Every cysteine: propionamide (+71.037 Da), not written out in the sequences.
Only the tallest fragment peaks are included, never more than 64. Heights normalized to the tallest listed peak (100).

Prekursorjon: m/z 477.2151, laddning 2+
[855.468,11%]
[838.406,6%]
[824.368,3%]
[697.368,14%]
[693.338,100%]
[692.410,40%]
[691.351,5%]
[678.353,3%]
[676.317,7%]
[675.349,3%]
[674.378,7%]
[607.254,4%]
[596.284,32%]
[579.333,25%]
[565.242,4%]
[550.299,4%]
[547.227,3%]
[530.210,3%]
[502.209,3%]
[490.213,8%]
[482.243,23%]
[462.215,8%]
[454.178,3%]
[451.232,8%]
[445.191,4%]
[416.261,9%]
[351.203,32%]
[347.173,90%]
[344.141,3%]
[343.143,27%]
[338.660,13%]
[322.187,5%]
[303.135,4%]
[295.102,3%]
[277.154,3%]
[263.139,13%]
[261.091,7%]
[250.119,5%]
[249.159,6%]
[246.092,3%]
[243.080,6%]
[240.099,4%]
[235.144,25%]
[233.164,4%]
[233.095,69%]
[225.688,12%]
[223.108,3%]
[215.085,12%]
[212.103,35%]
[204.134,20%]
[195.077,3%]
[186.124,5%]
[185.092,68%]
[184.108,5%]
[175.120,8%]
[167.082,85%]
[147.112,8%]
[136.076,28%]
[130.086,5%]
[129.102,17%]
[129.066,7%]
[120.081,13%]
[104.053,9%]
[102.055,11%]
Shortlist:
#1 EMPNMFGK (0.99)
Modifications: none; Error: +1.0 ppm; Explained intensity: 54%; Cleavages seen: 6 of 7; Source protein: EH domain-containing protein 4 (Ehd4, Q9EQP2); Taxon: Mus musculus; Neutral mass: 952.416 Da
Assignments: a1 (102.055), Imm-M (104.053), Imm-F (120.081), y1-H2O (129.102), y1-NH3 (130.086), y1 (147.112), internal PN-CO (184.108), y2-H2O (186.124), y2 (204.134), internal PN (212.103), a2 (233.095), b2-H2O (243.080), internal NM (246.092), b2 (261.091), y6-NH3++ (338.660), internal MPN (343.143), y6++ (347.173), y3 (351.203), b4-H2O (454.178), y4 (482.243), internal PNMF (490.213), y5 (596.284), y6-NH3 (676.317), y6 (693.338)

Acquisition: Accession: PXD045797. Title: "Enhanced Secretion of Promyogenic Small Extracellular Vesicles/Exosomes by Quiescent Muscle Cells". Taxonomy: Mus musculus. Sample details: strain: C2C12A2 myoblast subclone; material: small extracellular vesicles (exosomes) from culture supernatant; extract: ultracentrifugation exosome pellet, SDS-PAGE in-gel trypsin digest. Cleavage enzyme: trypsin. Instrument used: Orbitrap Exploris 240. Fragmentation used: HCD.